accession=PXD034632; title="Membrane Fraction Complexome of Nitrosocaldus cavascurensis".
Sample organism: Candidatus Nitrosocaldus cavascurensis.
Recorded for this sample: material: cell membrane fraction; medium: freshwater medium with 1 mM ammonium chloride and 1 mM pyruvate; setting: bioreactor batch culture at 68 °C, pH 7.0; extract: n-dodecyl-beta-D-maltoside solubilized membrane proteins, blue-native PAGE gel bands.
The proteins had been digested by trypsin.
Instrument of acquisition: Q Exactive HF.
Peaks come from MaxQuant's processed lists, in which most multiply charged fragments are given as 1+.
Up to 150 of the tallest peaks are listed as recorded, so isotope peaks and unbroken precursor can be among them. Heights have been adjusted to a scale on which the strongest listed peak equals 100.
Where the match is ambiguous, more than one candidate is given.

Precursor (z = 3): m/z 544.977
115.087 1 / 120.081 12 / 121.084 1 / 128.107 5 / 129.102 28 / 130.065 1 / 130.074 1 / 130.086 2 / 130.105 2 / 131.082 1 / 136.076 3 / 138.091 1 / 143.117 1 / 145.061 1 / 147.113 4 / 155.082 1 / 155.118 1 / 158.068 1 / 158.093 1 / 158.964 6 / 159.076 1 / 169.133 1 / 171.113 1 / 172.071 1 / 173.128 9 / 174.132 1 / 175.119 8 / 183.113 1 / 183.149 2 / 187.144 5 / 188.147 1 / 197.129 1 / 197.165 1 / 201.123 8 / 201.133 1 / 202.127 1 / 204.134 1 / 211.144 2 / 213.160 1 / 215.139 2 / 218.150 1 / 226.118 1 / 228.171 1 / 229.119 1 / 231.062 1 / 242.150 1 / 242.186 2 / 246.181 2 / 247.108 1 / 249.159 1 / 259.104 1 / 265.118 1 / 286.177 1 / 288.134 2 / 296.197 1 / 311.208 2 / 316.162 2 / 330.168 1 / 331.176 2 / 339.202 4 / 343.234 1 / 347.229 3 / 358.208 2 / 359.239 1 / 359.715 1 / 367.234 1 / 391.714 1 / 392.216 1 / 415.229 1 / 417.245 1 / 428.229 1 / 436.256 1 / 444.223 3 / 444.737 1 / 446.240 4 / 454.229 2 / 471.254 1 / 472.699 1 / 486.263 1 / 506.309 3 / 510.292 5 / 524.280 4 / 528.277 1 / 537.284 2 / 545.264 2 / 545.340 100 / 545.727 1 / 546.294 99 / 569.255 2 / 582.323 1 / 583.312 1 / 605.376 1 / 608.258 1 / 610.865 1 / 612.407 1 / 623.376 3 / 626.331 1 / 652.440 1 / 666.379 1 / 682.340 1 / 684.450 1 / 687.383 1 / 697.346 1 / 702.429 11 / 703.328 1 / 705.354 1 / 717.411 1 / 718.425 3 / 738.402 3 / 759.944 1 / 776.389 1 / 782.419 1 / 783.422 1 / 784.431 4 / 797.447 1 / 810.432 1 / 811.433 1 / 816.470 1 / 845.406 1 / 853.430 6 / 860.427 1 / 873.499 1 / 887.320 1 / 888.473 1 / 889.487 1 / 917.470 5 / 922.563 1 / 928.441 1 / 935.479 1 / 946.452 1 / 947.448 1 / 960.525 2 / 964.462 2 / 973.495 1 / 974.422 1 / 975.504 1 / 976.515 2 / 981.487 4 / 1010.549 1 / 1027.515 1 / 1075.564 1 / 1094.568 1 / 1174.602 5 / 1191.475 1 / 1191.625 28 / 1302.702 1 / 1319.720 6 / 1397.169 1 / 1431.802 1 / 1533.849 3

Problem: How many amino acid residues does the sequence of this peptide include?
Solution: A total of 14 residues.

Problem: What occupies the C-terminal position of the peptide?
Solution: Lysine, symbol K.

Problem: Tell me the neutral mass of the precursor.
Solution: With 1.00728 as the proton mass, (m/z − 1.00728) × 3 = 1631.909 Da.

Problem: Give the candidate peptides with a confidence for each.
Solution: VTLKPLQDDIYTVK, 0.99

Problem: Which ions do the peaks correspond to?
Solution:
y_1-H2O+ 129.102
y_1-NH3+ 130.086
Imm-Y 136.076
y_1+ 147.113
a_2+ 173.128
a_2+ isotope 174.132
b_2-H2O+ 183.113
b_2+ 201.123
b_2+ isotope 202.127
y_2-H2O+ 228.171
y_2+ 246.181
b_3-H2O+ 296.197
internal-PLQ 339.202
internal-TLK 343.234
y_3+ 347.229
internal-PLQD 454.229
y_4+ 510.292
internal-PLQDD 569.255
y_5+ 623.376
b_6+ 652.440
internal-PLQDDI 682.340
y_6+ 738.402
y_7+ 853.430
y_8-NH3+ 964.462
y_8+ 981.487
b_9+ 1010.549
y_9+ 1094.568
y_10-NH3+ 1174.602
y_10+ 1191.625
y_11-NH3+ 1302.702
y_11+ 1319.720
y_13+ 1533.849

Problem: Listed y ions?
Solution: y1, y2, y3, y4, y5, y6, y7, y8, y9, y10, y11 and y13.

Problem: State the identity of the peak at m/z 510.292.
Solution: Peak at m/z 510.292, assigned y_4+: the last 4 residues (YTVK), charge 1+.